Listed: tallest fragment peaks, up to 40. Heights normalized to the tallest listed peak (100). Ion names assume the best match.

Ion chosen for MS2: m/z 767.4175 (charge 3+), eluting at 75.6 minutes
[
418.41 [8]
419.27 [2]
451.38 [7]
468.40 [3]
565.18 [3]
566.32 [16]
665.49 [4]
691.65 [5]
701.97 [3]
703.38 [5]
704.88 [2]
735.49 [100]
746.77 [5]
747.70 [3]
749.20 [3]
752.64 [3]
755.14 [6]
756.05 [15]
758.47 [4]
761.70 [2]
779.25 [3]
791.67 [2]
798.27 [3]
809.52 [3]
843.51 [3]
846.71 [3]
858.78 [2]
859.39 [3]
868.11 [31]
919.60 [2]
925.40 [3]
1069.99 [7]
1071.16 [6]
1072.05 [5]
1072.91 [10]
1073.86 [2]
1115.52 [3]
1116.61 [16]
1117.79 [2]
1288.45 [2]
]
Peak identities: y1 +K(tmtpro) at 451.38, y2 +D at 566.32, y3 +V at 665.49, y10++ at 691.65, b4 at 791.67, b5 +Q at 919.60, b13++ at 868.11
Call: (tmtpro)-M(ox)ILIQDGSQNTNVDK(tmtpro)
ID confidence: 99%
Formula: C85[13C]14H168N22[15N]4O33S | Protein's organism: Homo sapiens | Residues whose order the peaks leave open: M1-I4, D6-N12

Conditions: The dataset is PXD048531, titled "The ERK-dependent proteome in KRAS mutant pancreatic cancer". The sample material stems from Homo sapiens. Sample details: material: cultured cells; health: pancreatic ductal adenocarcinoma (KRAS mutant); extract: total peptides (global proteome); multiplexed conditions: SCH772984 1 uM vs vehicle (DMSO), 1 h and 24 h; fraction: 8. Proteolysis was carried out with trypsin. The measurements used Orbitrap Fusion Lumos as the mass spectrometer and CID for fragmentation. Fragments were measured at unit resolution, so match them within 0.5 m/z.